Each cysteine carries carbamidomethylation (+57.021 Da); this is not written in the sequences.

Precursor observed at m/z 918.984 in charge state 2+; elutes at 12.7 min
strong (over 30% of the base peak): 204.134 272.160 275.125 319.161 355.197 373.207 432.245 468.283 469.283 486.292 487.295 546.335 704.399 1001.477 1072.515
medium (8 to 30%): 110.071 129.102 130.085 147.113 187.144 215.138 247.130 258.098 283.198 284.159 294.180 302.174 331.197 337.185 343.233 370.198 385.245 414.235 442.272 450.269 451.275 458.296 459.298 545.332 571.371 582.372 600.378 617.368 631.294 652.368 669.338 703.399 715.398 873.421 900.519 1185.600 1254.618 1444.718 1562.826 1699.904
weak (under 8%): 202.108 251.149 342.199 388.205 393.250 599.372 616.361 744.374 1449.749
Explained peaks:
y1 147.11
y2 294.18
y3 393.25
y6 652.37
y13 1449.75
y14 1562.83
y15 1699.90
b2 275.13
b3 388.21
b5 631.29
b6 744.37
b7 873.42
b8 1001.48
b9 1072.52
b10 1185.60
b13 1444.72
y1-H2O 129.10
y1-NH3 130.09
b3-H2O 370.20
b11-H2O 1254.62
a2 247.13
internal-ALS 272.16
internal-ALST 373.21
Imm-H 110.07
Match: HHLQDLEQALSTAVFK (0.99)
Mods: none; Cleavages seen: 12 of 15; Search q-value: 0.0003; Residues the ladder does not order: Q4-D5, S11-A13

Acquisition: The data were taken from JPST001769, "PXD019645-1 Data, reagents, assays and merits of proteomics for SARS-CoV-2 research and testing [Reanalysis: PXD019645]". Proteolytic enzyme: trypsin. Spectrometer: Orbitrap Fusion Lumos.